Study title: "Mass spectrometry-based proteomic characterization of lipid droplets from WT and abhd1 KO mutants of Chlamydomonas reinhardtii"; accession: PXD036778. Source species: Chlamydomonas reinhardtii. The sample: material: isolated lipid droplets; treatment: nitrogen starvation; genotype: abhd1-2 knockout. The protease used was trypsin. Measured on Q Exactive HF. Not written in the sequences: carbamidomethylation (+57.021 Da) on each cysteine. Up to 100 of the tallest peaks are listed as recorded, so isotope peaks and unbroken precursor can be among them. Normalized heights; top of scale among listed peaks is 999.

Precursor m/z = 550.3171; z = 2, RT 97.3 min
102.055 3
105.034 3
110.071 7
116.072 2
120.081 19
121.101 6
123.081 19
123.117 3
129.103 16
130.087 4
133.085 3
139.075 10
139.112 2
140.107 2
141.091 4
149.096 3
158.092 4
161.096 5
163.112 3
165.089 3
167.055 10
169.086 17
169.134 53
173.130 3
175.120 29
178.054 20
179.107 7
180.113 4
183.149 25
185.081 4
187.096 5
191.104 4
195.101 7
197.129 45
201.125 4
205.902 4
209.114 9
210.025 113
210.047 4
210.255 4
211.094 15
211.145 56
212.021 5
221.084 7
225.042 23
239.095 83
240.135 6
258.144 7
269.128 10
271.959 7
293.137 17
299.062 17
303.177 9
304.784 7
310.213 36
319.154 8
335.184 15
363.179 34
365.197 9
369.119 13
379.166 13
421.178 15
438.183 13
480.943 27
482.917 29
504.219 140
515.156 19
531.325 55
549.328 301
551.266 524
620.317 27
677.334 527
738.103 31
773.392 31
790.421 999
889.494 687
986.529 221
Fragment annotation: 175.120 -> y1 | 303.177 -> y2 | 620.317 -> y4 | 677.334 -> y5 | 790.421 -> y6 | 889.494 -> y7 | 211.145 -> b2 | 310.213 -> b3 | 158.092 -> y1-NH3 | 504.219 -> y3-NH3 | 773.392 -> y6-NH3 | 183.149 -> a2 | 169.134 -> int(PV-CO) | 197.129 -> int(PV)
Assignment: LPVLGVW[Dioxidation]QR
Estimated confidence: 85%
Modified residues: dioxidation on W7; Elemental formula: C51H82N14O13; Error: +1.0 ppm; Cleavages seen: 6 of 8; From protein: Glycoside hydrolase (CHLRE_03g171050v5, A0A2K3DX29); Taxon: Chlamydomonas reinhardtii